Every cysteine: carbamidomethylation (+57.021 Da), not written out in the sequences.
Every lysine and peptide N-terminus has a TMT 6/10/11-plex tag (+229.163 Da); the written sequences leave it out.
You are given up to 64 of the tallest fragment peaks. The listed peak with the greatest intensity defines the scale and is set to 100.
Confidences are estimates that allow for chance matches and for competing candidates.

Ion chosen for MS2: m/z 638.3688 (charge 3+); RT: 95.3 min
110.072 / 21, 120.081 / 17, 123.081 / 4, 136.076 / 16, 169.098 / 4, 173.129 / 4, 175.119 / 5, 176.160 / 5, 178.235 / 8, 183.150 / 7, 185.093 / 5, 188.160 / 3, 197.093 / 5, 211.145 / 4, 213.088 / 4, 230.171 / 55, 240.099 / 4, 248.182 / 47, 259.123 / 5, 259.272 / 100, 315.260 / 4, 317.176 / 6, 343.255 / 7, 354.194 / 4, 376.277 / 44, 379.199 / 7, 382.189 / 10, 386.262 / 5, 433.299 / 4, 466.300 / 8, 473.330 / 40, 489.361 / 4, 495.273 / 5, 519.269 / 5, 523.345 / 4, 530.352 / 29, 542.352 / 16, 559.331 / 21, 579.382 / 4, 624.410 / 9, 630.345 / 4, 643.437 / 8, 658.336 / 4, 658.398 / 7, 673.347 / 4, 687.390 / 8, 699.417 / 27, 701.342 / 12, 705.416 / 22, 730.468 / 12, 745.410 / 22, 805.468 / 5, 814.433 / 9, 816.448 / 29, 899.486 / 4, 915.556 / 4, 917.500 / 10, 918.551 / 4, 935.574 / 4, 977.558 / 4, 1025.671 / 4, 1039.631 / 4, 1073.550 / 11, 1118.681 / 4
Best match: ALQYPILADPLSNLR - 90%
Mods: only the fixed ones | Calculated mass: 1912.0985 Da | Intensity explained: 19% | Source protein: 2-succinyl-5-enolpyruvyl-6-hydroxy-3-cyclohexene-1-carboxylate synthase (menD, P23970) | Residues: 244-258
Peaks accounted for: 136.08: Y immonium; 175.12: y1; 230.17: tag ion; 542.35: b3; 699.42: y6; 705.42: b4; 915.56: b6

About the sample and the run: The sample comes from Bacillus subtilis PY79. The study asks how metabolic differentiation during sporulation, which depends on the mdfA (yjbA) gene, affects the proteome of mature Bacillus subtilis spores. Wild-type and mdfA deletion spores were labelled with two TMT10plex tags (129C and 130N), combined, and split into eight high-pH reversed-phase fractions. Experimental condition: strain: PY79; material: mature spores; extract: high pH reversed-phase peptide fraction; fraction: 7. enzyme=trypsin. Spectrometer: Orbitrap Fusion.